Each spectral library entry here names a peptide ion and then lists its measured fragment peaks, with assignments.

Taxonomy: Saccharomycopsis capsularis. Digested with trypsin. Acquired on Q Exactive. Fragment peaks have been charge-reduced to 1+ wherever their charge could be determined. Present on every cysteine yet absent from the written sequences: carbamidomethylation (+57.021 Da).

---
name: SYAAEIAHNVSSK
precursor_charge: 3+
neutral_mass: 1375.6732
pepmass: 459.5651
mass: [102.06, 110.07, 115.09, 119.05, 122.07, 129.10, 130.09, 135.07, 136.08, 136.09, 143.08, 147.11, 160.08, 173.09, 173.13, 174.06, 178.09, 186.12, 197.13, 201.09, 201.12, 206.13, 207.11, 209.10, 214.12, 215.14, 216.13, 223.11, 234.14, 235.11, 243.14, 251.10, 272.12, 287.15, 295.12, 314.17, 321.18, 322.14, 323.14, 351.18, 357.21, 371.70, 422.21, 509.25, 534.29, 559.35, 671.34, 717.42, 742.38, 855.46, 966.50, 1055.54, 1126.58]
height: [6, 7, 9, 2, 44, 9, 7, 2, 26, 1, 20, 8, 6, 3, 9, 10, 13, 1, 1, 8, 3, 2, 3, 6, 1, 2, 2, 100, 3, 2, 1, 15, 13, 4, 4, 1, 6, 2, 3, 2, 1, 4, 4, 1, 7, 1, 15, 8, 15, 7, 7, 6, 4]
ion: ["imm E", "imm H", "internal AA-CO", null, null, "y1-H2O", "y1-NH3", null, "imm Y", null, "internal AA", "y1", null, "internal AE-CO", null, null, null, "internal NV-CO", null, "internal AE", null, null, "internal YA-CO", "internal AH", "internal NV", "internal EI-CO", "y2-H2O", "a2", "y2", "internal YA", "internal EI", "b2", "internal AAE", null, null, "internal AEI", "y3", "b3", "internal AHN", "internal HNV", null, "y7++", "internal AHNV", null, "y5", null, "y6", null, "y7", "y8", "y9-H2O", "y10", "y11"]
Probability: 99%

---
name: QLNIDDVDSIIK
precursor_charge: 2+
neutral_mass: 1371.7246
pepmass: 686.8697
mass: [101.07, 120.08, 129.07, 129.10, 130.09, 136.08, 141.07, 143.12, 147.11, 169.13, 173.13, 183.11, 196.14, 197.13, 199.18, 200.14, 201.12, 214.15, 224.14, 225.12, 225.16, 228.13, 229.15, 242.15, 244.13, 248.16, 253.15, 260.20, 294.15, 298.14, 316.15, 319.20, 330.13, 338.18, 339.17, 356.19, 368.18, 373.28, 407.23, 424.25, 439.22, 445.15, 451.27, 452.25, 460.31, 512.24, 514.18, 532.18, 566.28, 575.34, 627.26, 674.40, 681.32, 789.43, 895.42, 904.46, 964.43, 982.44, 1017.54, 1095.52, 1114.54, 1131.58, 1132.57, 1354.72]
height: [17, 15, 15, 38, 31, 14, 14, 11, 56, 11, 9, 14, 42, 100, 8, 32, 12, 94, 31, 53, 7, 20, 17, 34, 6, 12, 11, 42, 7, 6, 10, 8, 8, 18, 93, 14, 20, 7, 8, 20, 12, 6, 6, 10, 34, 7, 12, 11, 9, 16, 18, 21, 10, 31, 8, 84, 8, 18, 22, 7, 6, 29, 11, 37]
ion: ["a1", null, null, "y1-H2O", "y1-NH3", null, null, null, "y1", null, "internal SI-CO", "internal SI-H2O", null, null, null, "internal LN-CO", "internal SI", "a2", "b2-H2O", "b2-NH3", null, "internal LN", null, "b2", null, null, null, "y2", null, "internal DSI-H2O", "internal DSI", null, "internal DDV", "b3-H2O", "b3-NH3", "b3", null, "y3", null, null, null, "internal DDVD", "b4-H2O", "b4-NH3", "y4", null, null, null, "b5-H2O", "y5", null, "y6", "b6-H2O", "y7", "b8-H2O", "y8", null, "b9-H2O", "y9", "b10-H2O", "y10-NH3", "y10", null, null]
Probability: 99%

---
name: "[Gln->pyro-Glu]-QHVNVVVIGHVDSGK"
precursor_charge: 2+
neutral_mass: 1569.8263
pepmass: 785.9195
mass: [110.07, 115.55, 120.08, 127.22, 129.10, 136.08, 147.11, 149.06, 160.26, 176.08, 186.12, 189.09, 196.72, 202.08, 204.13, 209.10, 214.12, 221.10, 249.10, 291.16, 295.69, 320.17, 348.17, 406.19, 407.24, 417.19, 434.21, 462.21, 505.26, 533.28, 561.28, 660.35, 664.02, 699.34, 768.36, 812.41, 911.49, 963.93, 1010.55]
height: [25, 3, 9, 3, 21, 12, 11, 3, 3, 6, 4, 4, 3, 7, 4, 4, 9, 24, 100, 8, 4, 7, 30, 8, 6, 4, 9, 64, 4, 18, 58, 8, 4, 22, 4, 6, 28, 4, 17]
ion: ["imm H", null, null, null, "y1-H2O", null, "y1", null, null, null, "y2-H2O", null, null, null, "y2", null, "internal VN", "a2", "b2", "y3", null, "a3", "b3", "y4", "internal VIGH", null, "a4", "b4", "y5", "a5", "b5", "b6", null, "y7", null, "y8", "y9", null, "y10"]
Probability: 99%

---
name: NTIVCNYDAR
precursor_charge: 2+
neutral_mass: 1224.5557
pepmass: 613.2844
mass: [101.07, 110.07, 115.09, 117.10, 120.08, 127.09, 129.07, 129.10, 133.04, 136.07, 143.08, 143.12, 146.06, 147.11, 155.08, 158.09, 171.08, 171.11, 172.07, 175.12, 185.16, 187.14, 188.10, 197.13, 198.09, 211.11, 213.16, 215.14, 216.10, 223.15, 225.10, 226.12, 228.13, 229.09, 229.13, 229.15, 233.09, 238.12, 246.15, 250.12, 278.11, 283.17, 284.16, 301.19, 311.17, 329.18, 357.06, 366.17, 369.21, 374.15, 384.18, 462.26, 484.27, 638.28, 664.32, 735.36, 781.29, 798.32, 846.42, 883.42, 897.38, 996.46, 1010.47, 1011.44]
height: [8, 17, 7, 11, 7, 6, 11, 18, 4, 26, 21, 4, 4, 10, 12, 5, 22, 4, 5, 23, 13, 13, 38, 7, 43, 10, 7, 9, 51, 12, 5, 5, 15, 4, 6, 17, 5, 7, 79, 46, 9, 23, 10, 7, 34, 18, 5, 10, 6, 4, 6, 13, 17, 13, 12, 12, 4, 74, 4, 4, 100, 22, 26, 9]
ion: [null, null, null, null, null, null, null, null, "imm C(cam)", "imm Y", null, null, null, null, null, "y1-NH3", null, null, null, "y1", "internal IV-CO", "internal TI-CO", "a2", "internal TI-H2O", "b2-H2O", null, "internal IV", "internal TI", "b2", null, null, null, null, null, "y2-NH3", null, null, null, "y2", "internal NY-CO", "internal NY", null, null, "a3", "b3-H2O", "b3", null, null, null, "internal VCN", null, null, null, "y5", null, null, "y6-NH3", "y6", null, null, "y7", null, "y8", null]
Probability: 99%

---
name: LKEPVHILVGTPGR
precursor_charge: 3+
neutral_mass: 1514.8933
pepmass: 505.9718
mass: [101.07, 102.05, 110.07, 116.07, 120.08, 129.10, 130.06, 130.09, 131.08, 132.08, 136.07, 141.10, 147.11, 157.13, 158.09, 159.08, 159.09, 159.11, 169.13, 173.13, 175.12, 187.09, 187.11, 189.09, 212.10, 223.15, 233.16, 239.11, 251.15, 258.10, 261.15, 272.17, 275.12, 279.13, 288.20, 294.18, 312.16, 324.14, 329.19, 334.18, 371.23, 384.20, 397.71, 417.22, 418.99, 445.22, 475.28, 487.26, 530.31, 531.27, 531.75, 532.26, 571.28, 586.32, 628.84, 664.34, 694.35, 699.41, 704.40, 812.49, 813.48, 841.41, 942.45, 1079.52]
height: [5, 7, 77, 4, 29, 100, 6, 10, 5, 5, 29, 26, 13, 4, 6, 6, 13, 7, 13, 5, 27, 4, 4, 3, 4, 5, 6, 5, 5, 8, 7, 6, 11, 5, 13, 7, 7, 22, 10, 5, 5, 9, 6, 7, 6, 6, 5, 33, 4, 15, 7, 4, 10, 30, 5, 8, 6, 31, 17, 14, 5, 8, 15, 8]
ion: [null, "imm E", "imm H", null, null, null, null, null, null, null, null, null, null, null, "y1-NH3", null, null, null, null, null, "y1", null, null, null, null, null, null, null, null, null, null, null, null, null, null, null, "y3-NH3", null, "y3", "internal PVH", "b3", null, null, null, null, null, "y9++", "y5", null, null, null, null, null, "y6", null, null, null, "y7", "b6", "y8", null, null, null, null]
Probability: 99%